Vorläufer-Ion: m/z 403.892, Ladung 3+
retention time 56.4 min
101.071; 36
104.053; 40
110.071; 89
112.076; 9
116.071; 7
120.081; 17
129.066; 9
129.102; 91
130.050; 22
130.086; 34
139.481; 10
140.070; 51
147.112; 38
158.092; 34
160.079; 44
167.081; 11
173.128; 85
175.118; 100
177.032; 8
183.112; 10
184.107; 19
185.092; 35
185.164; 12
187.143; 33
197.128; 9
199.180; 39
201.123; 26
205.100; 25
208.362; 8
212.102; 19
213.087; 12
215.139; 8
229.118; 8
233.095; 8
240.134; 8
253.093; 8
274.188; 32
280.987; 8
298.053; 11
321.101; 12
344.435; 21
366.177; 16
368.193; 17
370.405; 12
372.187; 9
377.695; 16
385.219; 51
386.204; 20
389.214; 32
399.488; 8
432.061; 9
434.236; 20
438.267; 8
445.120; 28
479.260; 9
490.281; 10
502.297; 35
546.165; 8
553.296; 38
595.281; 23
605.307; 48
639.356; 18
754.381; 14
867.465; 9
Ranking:
1. QTLIDHLNQK 0.99
Modified residues: none
Molecular formula: C52H88N16O17
Share of listed intensity explained: 35%
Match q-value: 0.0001
From protein: Translation initiation factor IF-2 (infB, P0A706)
Residues: 43-52
Peaks accounted for:
mz,ion
147.112,y1
389.214,y3
502.297,y4
639.356,y5
754.381,y6
377.695,y6++
867.465,y7
434.236,y7++
129.102,y1-H2O
130.086,y1-NH3
372.187,y3-NH3
212.102,b2-H2O
213.087,b2-NH3
438.267,b4-H2O
553.296,b5-H2O
101.071,a1
366.177,int IDH
479.260,int LIDH
110.071,immonium H

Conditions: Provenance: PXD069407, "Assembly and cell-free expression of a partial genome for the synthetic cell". Sample conditions: material: cell-free expression reaction (PURE system); time: 16 h at 37 °C; extract: tryptic digest. Digestion protease: trypsin. Spectra from Q Exactive.